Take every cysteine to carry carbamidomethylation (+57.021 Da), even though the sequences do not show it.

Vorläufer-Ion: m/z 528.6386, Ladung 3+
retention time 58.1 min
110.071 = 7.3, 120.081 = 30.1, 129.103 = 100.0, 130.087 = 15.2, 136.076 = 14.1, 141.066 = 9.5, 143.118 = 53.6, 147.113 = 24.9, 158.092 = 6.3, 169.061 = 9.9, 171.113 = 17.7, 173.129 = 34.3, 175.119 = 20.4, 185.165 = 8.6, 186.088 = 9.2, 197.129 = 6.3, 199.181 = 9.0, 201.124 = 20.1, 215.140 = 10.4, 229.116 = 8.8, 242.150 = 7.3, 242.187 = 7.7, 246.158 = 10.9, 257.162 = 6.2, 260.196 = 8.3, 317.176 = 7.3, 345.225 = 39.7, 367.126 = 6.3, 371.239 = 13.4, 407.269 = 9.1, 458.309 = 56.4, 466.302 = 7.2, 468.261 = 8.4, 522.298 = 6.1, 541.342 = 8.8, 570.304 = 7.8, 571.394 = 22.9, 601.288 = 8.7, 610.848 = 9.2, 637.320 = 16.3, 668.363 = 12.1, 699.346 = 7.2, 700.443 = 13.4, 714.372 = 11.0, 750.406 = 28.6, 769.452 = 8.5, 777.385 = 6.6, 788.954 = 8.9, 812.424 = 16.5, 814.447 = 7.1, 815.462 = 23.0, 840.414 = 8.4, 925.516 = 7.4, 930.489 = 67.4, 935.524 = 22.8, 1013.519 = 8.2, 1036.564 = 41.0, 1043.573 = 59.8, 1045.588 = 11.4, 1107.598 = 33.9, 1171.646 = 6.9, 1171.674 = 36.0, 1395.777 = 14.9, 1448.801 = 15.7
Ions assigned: {"y1 +R": 175.119, "y2 +A": 246.158, "y3 +V": 345.225, "y4 +L": 458.309, "y5 +L": 571.394, "y6 +E": 700.443, "y7 +D": 815.462, "y8 +D": 930.489, "y9 +I": 1043.573, "y9^2": 522.298, "y10 +K": 1171.674, "b2 +AV": 171.113, "b5 +ELK": 541.342, "b7 +ID": 769.452, "b9 +DE": 1013.519, "y1-17": 158.092, "y12-18": 1395.777, "a2": 143.118, "LK internal": 242.187}
Call: AVELKIDDELLVAR
Assignment confidence: very strong, 99%
PTMs: none | Elemental formula: C70H122N18O23 | Monoisotopic mass: 1582.8930 Da | Intensity explained: 42% | Protein: Adenylate kinase (ADK1, Q5A4Q1) | Protein positions: 144-157 | Stretches of unproven order: A1-V2, E3-L4

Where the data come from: The material is from Candida albicans. Recorded for this sample: strain: T0; genotype: wild type; material: cells; medium: YPD; time: exponential phase (OD 1.0-1.5). Enzymatic digestion was performed using trypsin. Mass spectrometer used: Q Exactive.